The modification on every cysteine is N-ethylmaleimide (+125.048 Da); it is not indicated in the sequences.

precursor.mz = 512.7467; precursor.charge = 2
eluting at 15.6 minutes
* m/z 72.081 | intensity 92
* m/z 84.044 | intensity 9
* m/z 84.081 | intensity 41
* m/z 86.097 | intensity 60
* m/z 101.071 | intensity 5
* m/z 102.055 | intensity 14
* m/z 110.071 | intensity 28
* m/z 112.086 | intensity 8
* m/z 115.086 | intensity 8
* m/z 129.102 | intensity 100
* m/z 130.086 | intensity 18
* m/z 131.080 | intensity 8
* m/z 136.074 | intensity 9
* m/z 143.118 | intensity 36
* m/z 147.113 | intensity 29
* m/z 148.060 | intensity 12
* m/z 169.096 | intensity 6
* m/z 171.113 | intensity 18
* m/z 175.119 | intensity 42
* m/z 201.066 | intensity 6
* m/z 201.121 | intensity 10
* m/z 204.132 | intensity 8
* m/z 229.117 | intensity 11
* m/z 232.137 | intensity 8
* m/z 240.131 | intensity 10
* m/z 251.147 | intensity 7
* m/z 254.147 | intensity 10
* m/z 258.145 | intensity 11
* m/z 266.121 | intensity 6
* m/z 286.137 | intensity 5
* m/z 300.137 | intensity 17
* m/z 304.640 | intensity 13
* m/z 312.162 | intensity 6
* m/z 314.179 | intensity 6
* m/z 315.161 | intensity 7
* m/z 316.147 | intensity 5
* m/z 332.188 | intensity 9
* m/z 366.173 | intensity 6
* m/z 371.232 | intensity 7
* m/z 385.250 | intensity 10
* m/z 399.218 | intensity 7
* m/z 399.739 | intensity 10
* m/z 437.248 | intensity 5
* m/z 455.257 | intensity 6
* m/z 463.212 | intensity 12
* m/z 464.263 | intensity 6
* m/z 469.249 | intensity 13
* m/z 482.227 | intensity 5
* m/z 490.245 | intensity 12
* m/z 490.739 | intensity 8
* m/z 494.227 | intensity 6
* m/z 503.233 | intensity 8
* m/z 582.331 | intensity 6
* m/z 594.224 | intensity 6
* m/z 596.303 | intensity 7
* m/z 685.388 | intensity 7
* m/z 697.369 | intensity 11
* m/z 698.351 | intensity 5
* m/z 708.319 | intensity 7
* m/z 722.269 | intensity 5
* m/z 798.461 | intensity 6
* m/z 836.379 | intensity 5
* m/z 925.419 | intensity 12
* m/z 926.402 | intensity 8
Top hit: VCDLHQGK
ID confidence: secure, 99%
Protein match: Myomesin 2 (Myom2, A0A8I6AC90)
Organism: Rattus norvegicus
Observed mass: 1023.479 Da
Ions assigned: y1 = 147.113, y2 = 204.132, y3 = 332.188, y4 = 469.249, y5 = 582.331, y6 = 697.369, y7 = 925.419, y7(2+) = 463.212, y1-H2O = 129.102, y1-NH3 = 130.086, y3-H2O = 314.179, y3-NH3 = 315.161, a2 = 300.137, internal DLH = 366.173, immonium V = 72.081, immonium Q-NH3 = 84.044, immonium K-NH3 = 84.081, immonium L/I = 86.097, immonium Q = 101.071, immonium H = 110.071

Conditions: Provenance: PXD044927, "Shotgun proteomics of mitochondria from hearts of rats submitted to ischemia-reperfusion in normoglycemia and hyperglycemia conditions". Taxonomy: Rattus norvegicus. Study of how hyperglycemia affects heart sensitivity to ischemia-reperfusion. Isolated rat hearts were perfused ex vivo with normoglycemic or hyperglycemic Krebs-Henseleit buffer and submitted to ischemia-reperfusion, and cardiac mitochondria were analysed by label-free shotgun proteomics. enzyme=trypsin. The mass spectrometer was Q Exactive HF.